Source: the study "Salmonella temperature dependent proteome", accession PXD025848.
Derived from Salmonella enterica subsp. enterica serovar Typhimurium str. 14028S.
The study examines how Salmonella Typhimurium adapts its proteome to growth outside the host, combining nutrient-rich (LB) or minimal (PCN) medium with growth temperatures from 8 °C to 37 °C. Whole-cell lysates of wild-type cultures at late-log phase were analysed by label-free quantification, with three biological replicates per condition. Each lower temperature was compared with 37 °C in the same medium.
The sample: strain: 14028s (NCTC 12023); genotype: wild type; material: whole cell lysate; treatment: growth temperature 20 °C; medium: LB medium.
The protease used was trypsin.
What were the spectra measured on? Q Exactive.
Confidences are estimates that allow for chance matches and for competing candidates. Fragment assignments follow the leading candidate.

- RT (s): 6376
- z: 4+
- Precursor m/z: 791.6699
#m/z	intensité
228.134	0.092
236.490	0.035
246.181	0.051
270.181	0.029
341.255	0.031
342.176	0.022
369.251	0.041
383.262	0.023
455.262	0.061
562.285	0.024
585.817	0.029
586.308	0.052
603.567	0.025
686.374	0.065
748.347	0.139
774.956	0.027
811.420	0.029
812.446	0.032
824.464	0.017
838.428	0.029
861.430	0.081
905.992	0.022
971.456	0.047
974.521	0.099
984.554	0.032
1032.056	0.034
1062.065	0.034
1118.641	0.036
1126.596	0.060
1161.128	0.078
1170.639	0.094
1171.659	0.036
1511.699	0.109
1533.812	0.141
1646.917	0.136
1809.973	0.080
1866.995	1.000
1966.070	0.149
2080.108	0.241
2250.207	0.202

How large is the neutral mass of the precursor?
It is 3162.650 Da, since (m/z − 1.00728) × 4 gives that value.

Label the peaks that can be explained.
m/z 228.134: b2
m/z 246.181: y2
m/z 342.176: b3
m/z 455.262: b4
m/z 586.308: b5
m/z 686.374: y6
m/z 971.456: b9
m/z 974.521: y17-H2O++
m/z 1032.056: y18-NH3++
m/z 1161.128: y21++
m/z 1533.812: y13
m/z 1646.917: y14
m/z 1809.973: y15
m/z 1866.995: y16
m/z 1966.070: y17
m/z 2080.108: y18
m/z 2250.207: y20

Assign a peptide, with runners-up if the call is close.
NINLMEQAGLNVGYLSYNVQKKPLDDVK
Chance of being right: 0.99

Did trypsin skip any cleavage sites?
1 skipped, after K21.

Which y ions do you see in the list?
y2, y6, y13, y14, y15, y16, y17, y18, y20 and y21.

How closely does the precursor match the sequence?
The m/z calculates to 791.6669, so the error is +3.8 ppm.

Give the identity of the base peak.
Peak at m/z 1866.995, assigned y16: the last 16 residues (GYLSYNVQKKPLDDVK), charge 1+.